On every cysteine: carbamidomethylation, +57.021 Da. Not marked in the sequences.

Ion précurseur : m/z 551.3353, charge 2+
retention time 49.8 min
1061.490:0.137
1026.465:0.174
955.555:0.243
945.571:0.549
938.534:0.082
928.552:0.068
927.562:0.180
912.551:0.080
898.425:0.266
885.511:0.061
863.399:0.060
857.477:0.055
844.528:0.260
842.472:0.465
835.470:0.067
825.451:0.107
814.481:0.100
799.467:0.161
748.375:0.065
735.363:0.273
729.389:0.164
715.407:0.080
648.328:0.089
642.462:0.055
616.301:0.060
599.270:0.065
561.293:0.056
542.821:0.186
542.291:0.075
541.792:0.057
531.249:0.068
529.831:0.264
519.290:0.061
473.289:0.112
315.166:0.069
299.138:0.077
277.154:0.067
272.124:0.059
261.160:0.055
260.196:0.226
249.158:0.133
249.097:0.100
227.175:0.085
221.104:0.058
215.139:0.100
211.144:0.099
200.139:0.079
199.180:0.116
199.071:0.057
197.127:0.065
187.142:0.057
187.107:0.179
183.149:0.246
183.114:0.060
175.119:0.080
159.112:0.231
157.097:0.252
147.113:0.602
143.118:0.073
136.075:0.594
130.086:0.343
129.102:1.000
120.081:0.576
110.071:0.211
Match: (carb)-ITSDRLLIK
Confidence: 90%
PTMs: carbamylation on the N-terminus | Chemical formula: C48H88N14O15 | Precursor error: +0.6 ppm | Cleavages seen: 7 of 8 | Observed mass: 1100.656 Da
Assignments:
1061.490:0.137 (none)
1026.465:0.174 (none)
955.555:0.243 (b8)
945.571:0.549 (y8)
938.534:0.082 (b8-17)
928.552:0.068 (y8-17)
927.562:0.180 (y8-18)
912.551:0.080 (none)
898.425:0.266 (none)
885.511:0.061 (none)
863.399:0.060 (none)
857.477:0.055 (none)
844.528:0.260 (y7)
842.472:0.465 (b7)
835.470:0.067 (none)
825.451:0.107 (b7-17)
814.481:0.100 (a7)
799.467:0.161 (none)
748.375:0.065 (none)
735.363:0.273 (none)
729.389:0.164 (b6)
715.407:0.080 (none)
648.328:0.089 (none)
642.462:0.055 (y5)
616.301:0.060 (b5)
599.270:0.065 (none)
561.293:0.056 (none)
542.821:0.186 (precursor-17(2+))
542.291:0.075 (none)
541.792:0.057 (none)
531.249:0.068 (none)
529.831:0.264 (none)
519.290:0.061 (none)
473.289:0.112 (y8(2+))
315.166:0.069 (none)
299.138:0.077 (none)
277.154:0.067 (none)
272.124:0.059 (none)
261.160:0.055 (none)
260.196:0.226 (y2)
249.158:0.133 (none)
249.097:0.100 (none)
227.175:0.085 (LL internal)
221.104:0.058 (none)
215.139:0.100 (none)
211.144:0.099 (none)
200.139:0.079 (none)
199.180:0.116 (LL-28 internal)
199.071:0.057 (none)
197.127:0.065 (none)
187.142:0.057 (none)
187.107:0.179 (none)
183.149:0.246 (none)
183.114:0.060 (none)
175.119:0.080 (none)
159.112:0.231 (none)
157.097:0.252 (b1)
147.113:0.602 (y1)
143.118:0.073 (none)
136.075:0.594 (none)
130.086:0.343 (y1-17)
129.102:1.000 (a1)
120.081:0.576 (none)
110.071:0.211 (none)

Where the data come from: Species listed for the study: Homo sapiens and Mus musculus. Experimental condition: strain: C57BL/6; material: cerebellum; genotype: Sacs knockout; extract: whole tissue lysate (8 M urea); method: Orbitrap Exploris 480. Digestion protease: trypsin. Fragmentation | HCD.